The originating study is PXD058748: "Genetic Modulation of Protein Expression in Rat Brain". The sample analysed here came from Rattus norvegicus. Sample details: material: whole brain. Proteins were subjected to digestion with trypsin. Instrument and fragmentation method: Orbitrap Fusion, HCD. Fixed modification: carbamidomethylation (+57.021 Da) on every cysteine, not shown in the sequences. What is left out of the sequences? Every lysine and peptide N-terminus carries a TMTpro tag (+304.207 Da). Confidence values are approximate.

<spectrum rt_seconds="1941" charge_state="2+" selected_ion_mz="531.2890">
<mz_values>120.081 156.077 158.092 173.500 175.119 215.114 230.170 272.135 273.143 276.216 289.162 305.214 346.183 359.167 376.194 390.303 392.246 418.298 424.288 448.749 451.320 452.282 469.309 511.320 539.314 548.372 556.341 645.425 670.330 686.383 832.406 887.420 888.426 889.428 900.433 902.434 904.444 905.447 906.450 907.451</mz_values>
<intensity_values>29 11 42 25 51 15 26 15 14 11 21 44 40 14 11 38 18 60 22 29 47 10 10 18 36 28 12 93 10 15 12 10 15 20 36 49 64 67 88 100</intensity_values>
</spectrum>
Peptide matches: {"SFFSGGR": "near certain"}
Mods: only the fixed ones; Elemental formula: C42[13C]7H73N11[15N]2O13; Theoretical neutral mass: 1060.5626 Da; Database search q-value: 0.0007; Residues whose order the peaks leave open: none
Identified fragments: 175.119 = y1; 289.162 = y3; 376.194 = y4; 670.330 = y6; 392.246 = b1; 539.314 = b2; 686.383 = b3; 158.092 = y1-NH3; 215.114 = y2-NH3; 272.135 = y3-NH3; 359.167 = y4-NH3; 511.320 = a2; 120.081 = immonium F; 305.214 = whole tag